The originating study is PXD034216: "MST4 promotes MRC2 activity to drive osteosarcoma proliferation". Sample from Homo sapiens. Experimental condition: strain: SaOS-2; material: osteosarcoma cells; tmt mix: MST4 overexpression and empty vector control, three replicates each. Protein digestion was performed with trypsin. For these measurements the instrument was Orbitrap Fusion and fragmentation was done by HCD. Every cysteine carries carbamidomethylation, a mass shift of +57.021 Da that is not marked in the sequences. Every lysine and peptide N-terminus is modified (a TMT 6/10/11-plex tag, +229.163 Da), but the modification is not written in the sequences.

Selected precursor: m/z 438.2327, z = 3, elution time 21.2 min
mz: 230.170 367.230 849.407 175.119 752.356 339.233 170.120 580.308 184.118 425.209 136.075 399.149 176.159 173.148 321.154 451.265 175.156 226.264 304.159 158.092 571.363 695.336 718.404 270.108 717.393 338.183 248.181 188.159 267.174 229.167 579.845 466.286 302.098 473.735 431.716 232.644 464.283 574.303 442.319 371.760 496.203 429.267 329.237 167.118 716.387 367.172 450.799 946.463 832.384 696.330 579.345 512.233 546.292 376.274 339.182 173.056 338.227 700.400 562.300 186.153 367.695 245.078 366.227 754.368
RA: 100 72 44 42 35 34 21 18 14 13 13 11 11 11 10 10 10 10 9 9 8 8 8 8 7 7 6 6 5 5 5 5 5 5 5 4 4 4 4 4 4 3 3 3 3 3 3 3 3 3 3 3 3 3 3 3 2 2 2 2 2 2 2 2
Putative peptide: HPPGDEIYR
Posterior probability: 99%
Molecular formula: C56[13C]4H90N15[15N]O17; Theoretical neutral mass: 1311.6774 Da; Intensity explained: 73%; Backbone bonds with an ion: 8 of 8
Assigned peaks:
| m/z | ion |
|---|---|
| 136.075 | imm. Y |
| 158.092 | y(1)-NH3 |
| 173.056 | internal-GD |
| 175.119 | y(1) |
| 184.118 | b(1)²⁺ |
| 230.170 | intact tag |
| 232.644 | b(2)²⁺ |
| 245.078 | internal-DE |
| 270.108 | internal-PGD |
| 302.098 | internal-GDE |
| 321.154 | y(2)-NH3 |
| 338.183 | y(2) |
| 339.233 | a(1) |
| 367.230 | b(1) |
| 399.149 | internal-PGDE |
| 425.209 | y(7)²⁺ |
| 431.716 | b(6)²⁺ |
| 451.265 | y(3) |
| 464.283 | b(2) |
| 473.735 | y(8)²⁺ |
| 496.203 | internal-PPGDE |
| 512.233 | internal-PGDEI |
| 562.300 | y(4)-H2O |
| 580.308 | y(4) |
| 695.336 | y(5) |
| 752.356 | y(6) |
| 832.384 | y(7)-NH3 |
| 849.407 | y(7) |
| 946.463 | y(8) |